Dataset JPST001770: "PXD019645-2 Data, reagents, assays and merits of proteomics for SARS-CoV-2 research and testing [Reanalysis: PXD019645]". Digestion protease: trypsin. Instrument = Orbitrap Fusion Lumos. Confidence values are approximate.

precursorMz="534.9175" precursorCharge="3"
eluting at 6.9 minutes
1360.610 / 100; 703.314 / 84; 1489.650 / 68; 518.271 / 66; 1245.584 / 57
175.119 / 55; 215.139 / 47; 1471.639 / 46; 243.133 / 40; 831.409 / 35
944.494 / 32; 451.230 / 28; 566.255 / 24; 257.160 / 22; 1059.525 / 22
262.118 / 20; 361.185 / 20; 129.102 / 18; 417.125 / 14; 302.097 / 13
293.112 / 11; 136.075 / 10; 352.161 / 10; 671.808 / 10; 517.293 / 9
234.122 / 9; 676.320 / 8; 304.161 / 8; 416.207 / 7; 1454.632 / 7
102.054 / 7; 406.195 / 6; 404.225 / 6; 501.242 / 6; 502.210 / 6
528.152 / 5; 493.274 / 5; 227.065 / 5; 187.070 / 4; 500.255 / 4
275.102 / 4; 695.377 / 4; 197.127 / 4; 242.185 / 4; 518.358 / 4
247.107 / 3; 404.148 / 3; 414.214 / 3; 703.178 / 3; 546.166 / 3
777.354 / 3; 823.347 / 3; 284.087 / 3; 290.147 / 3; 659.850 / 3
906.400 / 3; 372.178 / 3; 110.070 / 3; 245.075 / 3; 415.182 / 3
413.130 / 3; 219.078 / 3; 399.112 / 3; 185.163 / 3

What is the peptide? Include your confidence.
IEDGEDLKHDFER (99%)

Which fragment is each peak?
- y(1), 175.119
- y(2), 304.161
- y(3), 451.230
- y(4), 566.255
- y(5), 703.314
- y(5) 2+, 352.161
- y(6), 831.409
- y(6) 2+, 416.207
- y(7), 944.494
- y(8), 1059.525
- y(10), 1245.584
- y(11), 1360.610
- y(12), 1489.650
- b(2), 243.133
- b(4), 415.182
- y(11)-H2O 2+, 671.808
- y(12)-H2O, 1471.639
- a(2), 215.139
- internal-GE, 187.070
- internal-ED-H2O, 227.065
- internal-LK, 242.185
- internal-ED, 245.075
- internal-EDG-H2O, 284.087
- internal-EDG, 302.097
- internal-DGED, 417.125
- Imm-E, 102.054
- Imm-H, 110.070

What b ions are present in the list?
b2 and b4.

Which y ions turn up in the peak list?
y1, y2, y3, y4, y5, y6, y7, y8, y10, y11 and y12.

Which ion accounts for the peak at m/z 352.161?
m/z 352.161 is due to y(5) 2+, that is, the last 5 residues (HDFER), charge 2+.